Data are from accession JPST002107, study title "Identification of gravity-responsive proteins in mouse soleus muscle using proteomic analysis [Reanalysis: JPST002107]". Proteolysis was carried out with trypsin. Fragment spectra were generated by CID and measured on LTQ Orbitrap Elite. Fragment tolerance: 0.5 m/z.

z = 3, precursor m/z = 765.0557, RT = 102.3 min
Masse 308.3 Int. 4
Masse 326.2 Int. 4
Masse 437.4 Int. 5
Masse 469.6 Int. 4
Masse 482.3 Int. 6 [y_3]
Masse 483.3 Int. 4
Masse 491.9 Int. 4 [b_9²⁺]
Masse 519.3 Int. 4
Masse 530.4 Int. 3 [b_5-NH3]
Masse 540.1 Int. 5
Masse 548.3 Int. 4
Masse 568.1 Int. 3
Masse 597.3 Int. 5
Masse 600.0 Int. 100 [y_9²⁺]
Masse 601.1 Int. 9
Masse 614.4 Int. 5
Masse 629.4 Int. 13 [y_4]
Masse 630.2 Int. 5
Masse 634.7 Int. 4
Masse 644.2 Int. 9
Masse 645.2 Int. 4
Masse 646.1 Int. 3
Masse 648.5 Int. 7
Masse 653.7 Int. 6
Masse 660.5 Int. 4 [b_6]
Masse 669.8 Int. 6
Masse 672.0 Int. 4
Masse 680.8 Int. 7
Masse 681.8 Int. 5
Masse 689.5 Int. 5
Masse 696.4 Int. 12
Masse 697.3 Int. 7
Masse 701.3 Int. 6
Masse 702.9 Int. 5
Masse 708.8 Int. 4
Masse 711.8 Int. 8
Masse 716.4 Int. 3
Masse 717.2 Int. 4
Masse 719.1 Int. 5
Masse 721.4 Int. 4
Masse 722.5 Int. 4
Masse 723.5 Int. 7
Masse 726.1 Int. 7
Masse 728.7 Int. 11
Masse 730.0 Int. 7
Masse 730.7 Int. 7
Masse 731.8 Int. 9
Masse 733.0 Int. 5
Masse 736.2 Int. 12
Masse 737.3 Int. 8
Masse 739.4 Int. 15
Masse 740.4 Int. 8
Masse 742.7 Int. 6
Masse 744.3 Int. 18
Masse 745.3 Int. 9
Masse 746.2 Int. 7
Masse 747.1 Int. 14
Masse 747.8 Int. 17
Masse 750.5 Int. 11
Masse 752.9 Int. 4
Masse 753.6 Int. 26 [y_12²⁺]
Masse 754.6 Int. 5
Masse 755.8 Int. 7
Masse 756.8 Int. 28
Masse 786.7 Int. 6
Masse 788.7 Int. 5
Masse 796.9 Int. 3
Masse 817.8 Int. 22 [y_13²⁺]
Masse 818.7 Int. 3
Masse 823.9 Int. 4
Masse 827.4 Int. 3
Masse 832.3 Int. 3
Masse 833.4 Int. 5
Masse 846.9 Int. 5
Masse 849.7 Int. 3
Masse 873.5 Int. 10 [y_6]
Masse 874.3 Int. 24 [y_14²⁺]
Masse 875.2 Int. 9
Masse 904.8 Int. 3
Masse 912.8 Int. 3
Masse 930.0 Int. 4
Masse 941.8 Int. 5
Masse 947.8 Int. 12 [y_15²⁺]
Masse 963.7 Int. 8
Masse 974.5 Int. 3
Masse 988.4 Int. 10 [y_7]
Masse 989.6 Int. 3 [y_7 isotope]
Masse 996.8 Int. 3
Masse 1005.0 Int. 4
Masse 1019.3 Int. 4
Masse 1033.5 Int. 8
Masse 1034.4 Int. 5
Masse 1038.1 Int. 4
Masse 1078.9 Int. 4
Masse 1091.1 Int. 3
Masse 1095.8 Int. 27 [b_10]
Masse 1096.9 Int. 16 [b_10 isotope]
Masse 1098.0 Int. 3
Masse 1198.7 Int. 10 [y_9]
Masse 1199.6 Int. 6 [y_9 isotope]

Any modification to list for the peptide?
Yes. To report: oxidation on M16 and carbamidomethylation on C17.

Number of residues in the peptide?
Residues: 19.

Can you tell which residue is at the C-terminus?
Arginine, i.e. R.

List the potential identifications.
LDGNFLKPPIPLDLMM[Oxidation]C[Carbamidomethyl]FR
P(correct): 90%
Close rivals: LDGNFLKPPIPLDLM[Oxidation]MC[Carbamidomethyl]FR (confidence 10%)

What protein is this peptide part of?
Prolargin (Prelp, Q9JK53), residues 353 to 371.

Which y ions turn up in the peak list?
y3, y4, y6, y7, y9, y12, y13, y14 and y15.

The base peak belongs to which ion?
The peak at m/z 600.0 belongs to y_9²⁺, i.e. the last 9 residues (PLDLMMCFR), charge 2+.

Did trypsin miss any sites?
Missed cleavages: none.